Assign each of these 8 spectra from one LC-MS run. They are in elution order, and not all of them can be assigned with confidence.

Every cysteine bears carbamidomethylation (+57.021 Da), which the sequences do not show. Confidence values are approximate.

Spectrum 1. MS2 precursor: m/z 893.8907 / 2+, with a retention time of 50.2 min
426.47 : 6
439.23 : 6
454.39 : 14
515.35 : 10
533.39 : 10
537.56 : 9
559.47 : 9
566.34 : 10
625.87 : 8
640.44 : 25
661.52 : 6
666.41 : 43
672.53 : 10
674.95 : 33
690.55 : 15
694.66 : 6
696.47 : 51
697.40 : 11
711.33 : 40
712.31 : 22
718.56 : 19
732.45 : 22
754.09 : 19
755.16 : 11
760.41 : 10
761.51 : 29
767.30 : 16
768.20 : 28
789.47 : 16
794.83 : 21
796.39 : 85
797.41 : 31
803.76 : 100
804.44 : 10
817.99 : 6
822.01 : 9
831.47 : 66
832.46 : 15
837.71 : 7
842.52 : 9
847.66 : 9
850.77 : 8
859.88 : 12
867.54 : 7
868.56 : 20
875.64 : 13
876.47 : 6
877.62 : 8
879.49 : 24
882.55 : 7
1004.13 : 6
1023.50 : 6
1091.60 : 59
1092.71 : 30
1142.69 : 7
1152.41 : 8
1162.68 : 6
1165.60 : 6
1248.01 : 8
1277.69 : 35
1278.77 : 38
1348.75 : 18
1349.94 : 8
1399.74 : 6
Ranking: {"FM[Oxidation]DRDDVPVWAGEAY": 0.98}
Precursor neutral mass: 1785.767 Da; Residues the ladder does not order: F1-R4, V7-V9, G12-Y15
Peak labels:
426.47 : 6 "unassigned"
439.23 : 6 "y4"
454.39 : 14 "unassigned"
515.35 : 10 "unassigned"
533.39 : 10 "unassigned"
537.56 : 9 "unassigned"
559.47 : 9 "unassigned"
566.34 : 10 "b4"
625.87 : 8 "unassigned"
640.44 : 25 "unassigned"
661.52 : 6 "unassigned"
666.41 : 43 "unassigned"
672.53 : 10 "unassigned"
674.95 : 33 "b11²⁺"
690.55 : 15 "unassigned"
694.66 : 6 "unassigned"
696.47 : 51 "y6"
697.40 : 11 "y6 M+1"
711.33 : 40 "unassigned"
712.31 : 22 "unassigned"
718.56 : 19 "unassigned"
732.45 : 22 "unassigned"
754.09 : 19 "unassigned"
755.16 : 11 "unassigned"
760.41 : 10 "unassigned"
761.51 : 29 "unassigned"
767.30 : 16 "unassigned"
768.20 : 28 "unassigned"
789.47 : 16 "unassigned"
794.83 : 21 "unassigned"
796.39 : 85 "b6"
797.41 : 31 "b6 M+1"
803.76 : 100 "unassigned"
804.44 : 10 "unassigned"
817.99 : 6 "unassigned"
822.01 : 9 "unassigned"
831.47 : 66 "unassigned"
832.46 : 15 "unassigned"
837.71 : 7 "unassigned"
842.52 : 9 "unassigned"
847.66 : 9 "unassigned"
850.77 : 8 "unassigned"
859.88 : 12 "unassigned"
867.54 : 7 "a7"
868.56 : 20 "unassigned"
875.64 : 13 "unassigned"
876.47 : 6 "unassigned"
877.62 : 8 "unassigned"
879.49 : 24 "unassigned"
882.55 : 7 "unassigned"
1004.13 : 6 "unassigned"
1023.50 : 6 "unassigned"
1091.60 : 59 "b9"
1092.71 : 30 "b9 M+1"
1142.69 : 7 "unassigned"
1152.41 : 8 "unassigned"
1162.68 : 6 "unassigned"
1165.60 : 6 "unassigned"
1248.01 : 8 "unassigned"
1277.69 : 35 "b10"
1278.77 : 38 "unassigned"
1348.75 : 18 "b11"
1349.94 : 8 "b11 M+1"
1399.74 : 6 "unassigned"

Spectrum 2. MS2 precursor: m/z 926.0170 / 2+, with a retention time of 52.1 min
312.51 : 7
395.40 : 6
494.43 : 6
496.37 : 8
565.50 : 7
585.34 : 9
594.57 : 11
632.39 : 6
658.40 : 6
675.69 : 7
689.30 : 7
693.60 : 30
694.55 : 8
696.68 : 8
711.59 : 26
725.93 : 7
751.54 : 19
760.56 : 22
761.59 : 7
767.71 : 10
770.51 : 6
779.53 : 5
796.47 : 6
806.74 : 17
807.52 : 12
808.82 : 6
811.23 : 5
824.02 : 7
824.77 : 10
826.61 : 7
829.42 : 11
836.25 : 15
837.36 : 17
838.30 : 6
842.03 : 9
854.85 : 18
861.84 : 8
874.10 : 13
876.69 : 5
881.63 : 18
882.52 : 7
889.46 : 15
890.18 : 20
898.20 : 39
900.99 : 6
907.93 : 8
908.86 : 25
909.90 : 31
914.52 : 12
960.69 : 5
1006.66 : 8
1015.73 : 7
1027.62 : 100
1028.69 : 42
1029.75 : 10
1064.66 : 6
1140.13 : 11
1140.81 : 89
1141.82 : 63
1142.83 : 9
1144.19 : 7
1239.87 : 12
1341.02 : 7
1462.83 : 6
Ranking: {"LVVQATVLPYYGLSAEK": 0.90}
Precursor neutral mass: 1850.019 Da; Residues the ladder does not order: L1-V3, Q4-A5, P9-Y10, Y11-K17
Peak labels:
312.51 : 7 "b3"
395.40 : 6 "unassigned"
494.43 : 6 "b5-NH3"
496.37 : 8 "unassigned"
565.50 : 7 "unassigned"
585.34 : 9 "unassigned"
594.57 : 11 "b6-H2O"
632.39 : 6 "unassigned"
658.40 : 6 "unassigned"
675.69 : 7 "unassigned"
689.30 : 7 "unassigned"
693.60 : 30 "b7-H2O"
694.55 : 8 "unassigned"
696.68 : 8 "unassigned"
711.59 : 26 "b7"
725.93 : 7 "unassigned"
751.54 : 19 "unassigned"
760.56 : 22 "unassigned"
761.59 : 7 "unassigned"
767.71 : 10 "y7"
770.51 : 6 "y14²⁺"
779.53 : 5 "unassigned"
796.47 : 6 "unassigned"
806.74 : 17 "b8-H2O"
807.52 : 12 "unassigned"
808.82 : 6 "unassigned"
811.23 : 5 "unassigned"
824.02 : 7 "unassigned"
824.77 : 10 "b8"
826.61 : 7 "unassigned"
829.42 : 11 "unassigned"
836.25 : 15 "unassigned"
837.36 : 17 "unassigned"
838.30 : 6 "unassigned"
842.03 : 9 "unassigned"
854.85 : 18 "unassigned"
861.84 : 8 "unassigned"
874.10 : 13 "unassigned"
876.69 : 5 "unassigned"
881.63 : 18 "unassigned"
882.52 : 7 "unassigned"
889.46 : 15 "unassigned"
890.18 : 20 "unassigned"
898.20 : 39 "unassigned"
900.99 : 6 "unassigned"
907.93 : 8 "unassigned"
908.86 : 25 "unassigned"
909.90 : 31 "unassigned"
914.52 : 12 "unassigned"
960.69 : 5 "unassigned"
1006.66 : 8 "unassigned"
1015.73 : 7 "unassigned"
1027.62 : 100 "y9"
1028.69 : 42 "y9 M+1"
1029.75 : 10 "unassigned"
1064.66 : 6 "unassigned"
1140.13 : 11 "unassigned"
1140.81 : 89 "y10"
1141.82 : 63 "y10 M+1"
1142.83 : 9 "unassigned"
1144.19 : 7 "unassigned"
1239.87 : 12 "y11"
1341.02 : 7 "y12"
1462.83 : 6 "unassigned"

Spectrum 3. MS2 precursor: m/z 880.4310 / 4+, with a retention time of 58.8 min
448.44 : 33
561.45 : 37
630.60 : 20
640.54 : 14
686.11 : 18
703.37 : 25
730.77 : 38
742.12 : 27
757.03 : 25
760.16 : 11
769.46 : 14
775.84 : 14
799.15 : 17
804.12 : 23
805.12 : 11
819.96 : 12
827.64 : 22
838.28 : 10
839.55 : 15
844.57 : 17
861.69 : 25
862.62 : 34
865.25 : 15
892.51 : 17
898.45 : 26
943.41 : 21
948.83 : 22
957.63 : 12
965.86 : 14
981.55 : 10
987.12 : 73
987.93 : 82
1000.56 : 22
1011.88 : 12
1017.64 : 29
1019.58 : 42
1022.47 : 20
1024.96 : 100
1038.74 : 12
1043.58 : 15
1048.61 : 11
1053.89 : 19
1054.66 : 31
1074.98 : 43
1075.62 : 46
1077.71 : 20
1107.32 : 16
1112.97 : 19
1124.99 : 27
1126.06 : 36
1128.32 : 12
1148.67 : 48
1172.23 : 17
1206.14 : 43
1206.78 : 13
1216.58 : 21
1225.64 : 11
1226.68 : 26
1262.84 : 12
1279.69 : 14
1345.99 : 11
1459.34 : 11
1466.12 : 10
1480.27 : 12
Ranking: unassigned
Precursor neutral mass: 3517.695 Da

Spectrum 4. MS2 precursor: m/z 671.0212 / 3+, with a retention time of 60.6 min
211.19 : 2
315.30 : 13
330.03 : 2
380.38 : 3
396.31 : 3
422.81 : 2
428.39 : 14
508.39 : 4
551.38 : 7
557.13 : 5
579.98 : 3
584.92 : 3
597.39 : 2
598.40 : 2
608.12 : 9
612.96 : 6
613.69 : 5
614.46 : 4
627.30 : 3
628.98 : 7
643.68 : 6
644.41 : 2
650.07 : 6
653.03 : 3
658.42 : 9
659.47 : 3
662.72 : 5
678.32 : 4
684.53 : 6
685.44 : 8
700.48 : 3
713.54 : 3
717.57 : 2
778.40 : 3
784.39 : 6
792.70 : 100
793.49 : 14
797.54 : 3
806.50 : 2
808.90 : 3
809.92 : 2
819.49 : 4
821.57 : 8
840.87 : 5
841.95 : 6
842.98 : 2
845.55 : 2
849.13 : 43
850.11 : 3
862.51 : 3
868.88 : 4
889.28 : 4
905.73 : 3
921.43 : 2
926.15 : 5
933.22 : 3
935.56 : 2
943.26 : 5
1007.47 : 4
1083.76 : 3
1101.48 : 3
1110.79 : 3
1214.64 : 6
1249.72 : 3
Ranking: {"TTNNANNLEELIANALPAK": 0.90}
Precursor neutral mass: 2010.042 Da; Residues the ladder does not order: T1-L8, A13-A15, P17-K19
Peak labels:
211.19 : 2 "unassigned"
315.30 : 13 "y3"
330.03 : 2 "unassigned"
380.38 : 3 "unassigned"
396.31 : 3 "unassigned"
422.81 : 2 "unassigned"
428.39 : 14 "y4"
508.39 : 4 "unassigned"
551.38 : 7 "b10²⁺"
557.13 : 5 "unassigned"
579.98 : 3 "unassigned"
584.92 : 3 "y11²⁺"
597.39 : 2 "unassigned"
598.40 : 2 "unassigned"
608.12 : 9 "b11²⁺"
612.96 : 6 "unassigned"
613.69 : 5 "unassigned"
614.46 : 4 "unassigned"
627.30 : 3 "unassigned"
628.98 : 7 "unassigned"
643.68 : 6 "unassigned"
644.41 : 2 "unassigned"
650.07 : 6 "unassigned"
653.03 : 3 "unassigned"
658.42 : 9 "unassigned"
659.47 : 3 "unassigned"
662.72 : 5 "unassigned"
678.32 : 4 "unassigned"
684.53 : 6 "y7"
685.44 : 8 "unassigned"
700.48 : 3 "unassigned"
713.54 : 3 "unassigned"
717.57 : 2 "unassigned"
778.40 : 3 "unassigned"
784.39 : 6 "unassigned"
792.70 : 100 "b15²⁺"
793.49 : 14 "unassigned"
797.54 : 3 "y8"
806.50 : 2 "unassigned"
808.90 : 3 "unassigned"
809.92 : 2 "unassigned"
819.49 : 4 "unassigned"
821.57 : 8 "unassigned"
840.87 : 5 "unassigned"
841.95 : 6 "unassigned"
842.98 : 2 "unassigned"
845.55 : 2 "unassigned"
849.13 : 43 "b16²⁺"
850.11 : 3 "unassigned"
862.51 : 3 "unassigned"
868.88 : 4 "unassigned"
889.28 : 4 "unassigned"
905.73 : 3 "unassigned"
921.43 : 2 "unassigned"
926.15 : 5 "unassigned"
933.22 : 3 "unassigned"
935.56 : 2 "unassigned"
943.26 : 5 "unassigned"
1007.47 : 4 "unassigned"
1083.76 : 3 "unassigned"
1101.48 : 3 "b10"
1110.79 : 3 "unassigned"
1214.64 : 6 "b11"
1249.72 : 3 "unassigned"

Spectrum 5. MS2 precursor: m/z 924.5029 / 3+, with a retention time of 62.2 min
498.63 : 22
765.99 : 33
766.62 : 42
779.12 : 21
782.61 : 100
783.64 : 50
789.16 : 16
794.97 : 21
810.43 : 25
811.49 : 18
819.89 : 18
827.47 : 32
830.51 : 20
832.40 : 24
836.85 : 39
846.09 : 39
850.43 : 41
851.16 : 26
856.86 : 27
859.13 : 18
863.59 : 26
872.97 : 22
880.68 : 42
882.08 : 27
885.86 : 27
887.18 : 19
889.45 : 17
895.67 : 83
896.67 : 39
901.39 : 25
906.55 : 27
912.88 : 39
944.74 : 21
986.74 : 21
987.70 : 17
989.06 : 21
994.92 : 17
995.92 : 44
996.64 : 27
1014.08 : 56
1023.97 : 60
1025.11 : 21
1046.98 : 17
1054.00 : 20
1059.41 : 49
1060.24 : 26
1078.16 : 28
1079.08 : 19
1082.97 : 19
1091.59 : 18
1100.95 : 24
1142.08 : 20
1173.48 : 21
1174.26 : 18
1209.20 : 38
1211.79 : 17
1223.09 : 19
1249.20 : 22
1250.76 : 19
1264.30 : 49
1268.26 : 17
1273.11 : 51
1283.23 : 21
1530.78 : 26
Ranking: {"VQQADIAASN[Deamidated]GAIHALESVLPLPGSLAK": 0.65}
Precursor neutral mass: 2770.487 Da
Peak labels:
498.63 : 22 "unassigned"
765.99 : 33 "unassigned"
766.62 : 42 "y15²⁺"
779.12 : 21 "unassigned"
782.61 : 100 "y8"
783.64 : 50 "y8 M+1"
789.16 : 16 "unassigned"
794.97 : 21 "unassigned"
810.43 : 25 "unassigned"
811.49 : 18 "unassigned"
819.89 : 18 "unassigned"
827.47 : 32 "unassigned"
830.51 : 20 "unassigned"
832.40 : 24 "unassigned"
836.85 : 39 "unassigned"
846.09 : 39 "b17²⁺"
850.43 : 41 "unassigned"
851.16 : 26 "unassigned"
856.86 : 27 "unassigned"
859.13 : 18 "unassigned"
863.59 : 26 "unassigned"
872.97 : 22 "unassigned"
880.68 : 42 "b18-H2O²⁺"
882.08 : 27 "unassigned"
885.86 : 27 "unassigned"
887.18 : 19 "y18²⁺"
889.45 : 17 "b18²⁺"
895.67 : 83 "y9"
896.67 : 39 "y9 M+1"
901.39 : 25 "unassigned"
906.55 : 27 "unassigned"
912.88 : 39 "unassigned"
944.74 : 21 "y19²⁺"
986.74 : 21 "b20-H2O²⁺"
987.70 : 17 "unassigned"
989.06 : 21 "unassigned"
994.92 : 17 "unassigned"
995.92 : 44 "b20²⁺"
996.64 : 27 "unassigned"
1014.08 : 56 "unassigned"
1023.97 : 60 "y21²⁺"
1025.11 : 21 "unassigned"
1046.98 : 17 "unassigned"
1054.00 : 20 "unassigned"
1059.41 : 49 "y22²⁺"
1060.24 : 26 "unassigned"
1078.16 : 28 "unassigned"
1079.08 : 19 "unassigned"
1082.97 : 19 "unassigned"
1091.59 : 18 "b22-H2O²⁺"
1100.95 : 24 "b22²⁺"
1142.08 : 20 "unassigned"
1173.48 : 21 "y24²⁺"
1174.26 : 18 "unassigned"
1209.20 : 38 "unassigned"
1211.79 : 17 "unassigned"
1223.09 : 19 "unassigned"
1249.20 : 22 "unassigned"
1250.76 : 19 "unassigned"
1264.30 : 49 "unassigned"
1268.26 : 17 "unassigned"
1273.11 : 51 "y26²⁺"
1283.23 : 21 "unassigned"
1530.78 : 26 "unassigned"

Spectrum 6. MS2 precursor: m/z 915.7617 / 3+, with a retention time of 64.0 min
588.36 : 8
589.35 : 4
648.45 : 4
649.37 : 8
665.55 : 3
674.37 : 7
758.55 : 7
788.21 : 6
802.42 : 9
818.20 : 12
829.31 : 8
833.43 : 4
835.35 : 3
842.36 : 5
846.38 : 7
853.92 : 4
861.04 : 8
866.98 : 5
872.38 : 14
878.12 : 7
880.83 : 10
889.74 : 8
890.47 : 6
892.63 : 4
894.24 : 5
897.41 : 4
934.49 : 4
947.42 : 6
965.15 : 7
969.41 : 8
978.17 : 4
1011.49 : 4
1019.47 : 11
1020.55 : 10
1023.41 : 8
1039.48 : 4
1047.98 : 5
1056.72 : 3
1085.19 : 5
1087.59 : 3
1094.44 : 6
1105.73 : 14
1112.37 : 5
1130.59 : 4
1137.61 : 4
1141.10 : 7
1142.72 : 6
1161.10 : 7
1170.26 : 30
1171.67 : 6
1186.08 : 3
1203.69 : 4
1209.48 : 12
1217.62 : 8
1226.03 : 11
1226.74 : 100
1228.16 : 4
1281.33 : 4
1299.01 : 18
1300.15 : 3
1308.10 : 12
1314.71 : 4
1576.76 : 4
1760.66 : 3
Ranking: {"DGTTAIVSNFGLHDFDSPYGDAGLYL": 0.75}
Precursor neutral mass: 2744.263 Da
Peak labels:
588.36 : 8 "unassigned"
589.35 : 4 "unassigned"
648.45 : 4 "unassigned"
649.37 : 8 "unassigned"
665.55 : 3 "unassigned"
674.37 : 7 "unassigned"
758.55 : 7 "unassigned"
788.21 : 6 "unassigned"
802.42 : 9 "unassigned"
818.20 : 12 "unassigned"
829.31 : 8 "unassigned"
833.43 : 4 "unassigned"
835.35 : 3 "unassigned"
842.36 : 5 "unassigned"
846.38 : 7 "unassigned"
853.92 : 4 "unassigned"
861.04 : 8 "unassigned"
866.98 : 5 "unassigned"
872.38 : 14 "unassigned"
878.12 : 7 "unassigned"
880.83 : 10 "b17-H2O²⁺ or b17-NH3²⁺"
889.74 : 8 "b17²⁺"
890.47 : 6 "unassigned"
892.63 : 4 "unassigned"
894.24 : 5 "unassigned"
897.41 : 4 "unassigned"
934.49 : 4 "unassigned"
947.42 : 6 "unassigned"
965.15 : 7 "unassigned"
969.41 : 8 "unassigned"
978.17 : 4 "unassigned"
1011.49 : 4 "unassigned"
1019.47 : 11 "b19²⁺"
1020.55 : 10 "unassigned"
1023.41 : 8 "unassigned"
1039.48 : 4 "unassigned"
1047.98 : 5 "b20²⁺"
1056.72 : 3 "unassigned"
1085.19 : 5 "unassigned"
1087.59 : 3 "unassigned"
1094.44 : 6 "unassigned"
1105.73 : 14 "b21²⁺"
1112.37 : 5 "unassigned"
1130.59 : 4 "unassigned"
1137.61 : 4 "unassigned"
1141.10 : 7 "b22²⁺"
1142.72 : 6 "unassigned"
1161.10 : 7 "unassigned"
1170.26 : 30 "unassigned"
1171.67 : 6 "unassigned"
1186.08 : 3 "y22²⁺"
1203.69 : 4 "unassigned"
1209.48 : 12 "unassigned"
1217.62 : 8 "unassigned"
1226.03 : 11 "b24²⁺"
1226.74 : 100 "unassigned"
1228.16 : 4 "unassigned"
1281.33 : 4 "unassigned"
1299.01 : 18 "b25-H2O²⁺ or b25-NH3²⁺"
1300.15 : 3 "unassigned"
1308.10 : 12 "unassigned"
1314.71 : 4 "unassigned"
1576.76 : 4 "unassigned"
1760.66 : 3 "unassigned"

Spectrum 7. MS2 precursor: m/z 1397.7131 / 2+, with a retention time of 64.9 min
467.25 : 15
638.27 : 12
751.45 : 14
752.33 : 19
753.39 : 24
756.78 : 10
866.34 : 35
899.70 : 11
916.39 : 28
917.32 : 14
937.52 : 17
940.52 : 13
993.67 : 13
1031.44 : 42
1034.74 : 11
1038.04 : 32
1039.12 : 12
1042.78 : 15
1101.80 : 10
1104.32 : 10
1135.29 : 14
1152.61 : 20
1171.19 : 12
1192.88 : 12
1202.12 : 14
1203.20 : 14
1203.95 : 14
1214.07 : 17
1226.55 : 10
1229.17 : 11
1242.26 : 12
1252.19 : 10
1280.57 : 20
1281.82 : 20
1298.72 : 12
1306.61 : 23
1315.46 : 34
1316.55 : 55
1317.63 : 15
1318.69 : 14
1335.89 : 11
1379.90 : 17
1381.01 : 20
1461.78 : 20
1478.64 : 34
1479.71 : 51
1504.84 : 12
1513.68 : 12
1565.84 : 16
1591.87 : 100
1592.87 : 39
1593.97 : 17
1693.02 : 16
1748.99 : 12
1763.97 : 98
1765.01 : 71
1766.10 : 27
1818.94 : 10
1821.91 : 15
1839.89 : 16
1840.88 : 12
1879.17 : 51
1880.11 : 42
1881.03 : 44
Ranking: {"TVIDNVEGKPVQVVLTADPDFYDIF": 0.90}
Precursor neutral mass: 2793.412 Da; Residues the ladder does not order: T1-V11, P19-I24
Peak labels:
467.25 : 15 "unassigned"
638.27 : 12 "unassigned"
751.45 : 14 "unassigned"
752.33 : 19 "unassigned"
753.39 : 24 "b7-H2O"
756.78 : 10 "unassigned"
866.34 : 35 "unassigned"
899.70 : 11 "unassigned"
916.39 : 28 "y7"
917.32 : 14 "y7 M+1"
937.52 : 17 "unassigned"
940.52 : 13 "unassigned"
993.67 : 13 "unassigned"
1031.44 : 42 "y8"
1034.74 : 11 "unassigned"
1038.04 : 32 "unassigned"
1039.12 : 12 "unassigned"
1042.78 : 15 "unassigned"
1101.80 : 10 "unassigned"
1104.32 : 10 "unassigned"
1135.29 : 14 "unassigned"
1152.61 : 20 "b11"
1171.19 : 12 "unassigned"
1192.88 : 12 "unassigned"
1202.12 : 14 "unassigned"
1203.20 : 14 "unassigned"
1203.95 : 14 "unassigned"
1214.07 : 17 "unassigned"
1226.55 : 10 "unassigned"
1229.17 : 11 "unassigned"
1242.26 : 12 "unassigned"
1252.19 : 10 "unassigned"
1280.57 : 20 "b12"
1281.82 : 20 "unassigned"
1298.72 : 12 "unassigned"
1306.61 : 23 "unassigned"
1315.46 : 34 "b24²⁺"
1316.55 : 55 "y11"
1317.63 : 15 "y11 M+1"
1318.69 : 14 "unassigned"
1335.89 : 11 "unassigned"
1379.90 : 17 "unassigned"
1381.01 : 20 "unassigned"
1461.78 : 20 "b14-NH3"
1478.64 : 34 "unassigned"
1479.71 : 51 "unassigned"
1504.84 : 12 "unassigned"
1513.68 : 12 "unassigned"
1565.84 : 16 "unassigned"
1591.87 : 100 "b15"
1592.87 : 39 "b15 M+1"
1593.97 : 17 "unassigned"
1693.02 : 16 "b16"
1748.99 : 12 "unassigned"
1763.97 : 98 "b17"
1765.01 : 71 "b17 M+1"
1766.10 : 27 "unassigned"
1818.94 : 10 "unassigned"
1821.91 : 15 "y16-NH3"
1839.89 : 16 "unassigned"
1840.88 : 12 "unassigned"
1879.17 : 51 "b18"
1880.11 : 42 "b18 M+1"
1881.03 : 44 "unassigned"

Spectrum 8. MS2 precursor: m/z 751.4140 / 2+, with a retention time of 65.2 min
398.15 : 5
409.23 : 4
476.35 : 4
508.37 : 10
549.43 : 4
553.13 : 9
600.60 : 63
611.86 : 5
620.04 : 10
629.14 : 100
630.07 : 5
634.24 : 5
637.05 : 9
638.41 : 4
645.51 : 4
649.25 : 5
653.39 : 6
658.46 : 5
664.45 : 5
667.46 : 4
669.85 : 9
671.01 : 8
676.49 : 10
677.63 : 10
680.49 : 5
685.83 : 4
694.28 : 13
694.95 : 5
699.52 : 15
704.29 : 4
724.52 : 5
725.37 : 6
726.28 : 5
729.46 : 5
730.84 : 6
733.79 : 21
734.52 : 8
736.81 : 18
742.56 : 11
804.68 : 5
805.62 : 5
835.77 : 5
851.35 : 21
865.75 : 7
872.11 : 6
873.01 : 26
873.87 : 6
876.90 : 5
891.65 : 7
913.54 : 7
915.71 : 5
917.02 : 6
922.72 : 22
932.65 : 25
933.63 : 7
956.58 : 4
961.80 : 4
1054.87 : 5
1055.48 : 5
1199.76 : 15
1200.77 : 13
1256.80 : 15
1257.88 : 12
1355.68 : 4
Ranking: {"NMGPGIQNLFGLLK": 0.85}
Precursor neutral mass: 1500.813 Da; Residues the ladder does not order: N1-M2, P4-I6, N8-L13
Peak labels:
398.15 : 5 "unassigned"
409.23 : 4 "unassigned"
476.35 : 4 "unassigned"
508.37 : 10 "unassigned"
549.43 : 4 "unassigned"
553.13 : 9 "b6-NH3"
600.60 : 63 "y11²⁺"
611.86 : 5 "unassigned"
620.04 : 10 "unassigned"
629.14 : 100 "y12²⁺"
630.07 : 5 "unassigned"
634.24 : 5 "unassigned"
637.05 : 9 "unassigned"
638.41 : 4 "unassigned"
645.51 : 4 "unassigned"
649.25 : 5 "unassigned"
653.39 : 6 "unassigned"
658.46 : 5 "unassigned"
664.45 : 5 "unassigned"
667.46 : 4 "unassigned"
669.85 : 9 "unassigned"
671.01 : 8 "unassigned"
676.49 : 10 "unassigned"
677.63 : 10 "unassigned"
680.49 : 5 "b7-H2O"
685.83 : 4 "unassigned"
694.28 : 13 "unassigned"
694.95 : 5 "unassigned"
699.52 : 15 "unassigned"
704.29 : 4 "unassigned"
724.52 : 5 "unassigned"
725.37 : 6 "unassigned"
726.28 : 5 "unassigned"
729.46 : 5 "unassigned"
730.84 : 6 "unassigned"
733.79 : 21 "unassigned"
734.52 : 8 "unassigned"
736.81 : 18 "unassigned"
742.56 : 11 "parent-H2O²⁺"
804.68 : 5 "y7"
805.62 : 5 "unassigned"
835.77 : 5 "unassigned"
851.35 : 21 "unassigned"
865.75 : 7 "unassigned"
872.11 : 6 "unassigned"
873.01 : 26 "unassigned"
873.87 : 6 "unassigned"
876.90 : 5 "unassigned"
891.65 : 7 "unassigned"
913.54 : 7 "unassigned"
915.71 : 5 "unassigned"
917.02 : 6 "unassigned"
922.72 : 22 "unassigned"
932.65 : 25 "y8"
933.63 : 7 "y8 M+1"
956.58 : 4 "unassigned"
961.80 : 4 "unassigned"
1054.87 : 5 "unassigned"
1055.48 : 5 "b10-NH3"
1199.76 : 15 "y11"
1200.77 : 13 "y11 M+1"
1256.80 : 15 "y12"
1257.88 : 12 "y12 M+1"
1355.68 : 4 "b13"

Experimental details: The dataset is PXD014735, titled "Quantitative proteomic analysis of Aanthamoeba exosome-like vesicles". The biological source of the sample is Acanthamoeba castellanii. Experimental condition: strain: ATCC 30010; material: extracellular vesicles from culture supernatant; medium: PYG medium (proteose peptone yeast extract glucose); extract: exosome-like vesicle protein, trypsin digest, desalted. The sample was digested using trypsin. Which instrument and fragmentation? LTQ Orbitrap and CID. Fragment masses are of low resolution, good to about 0.5 m/z.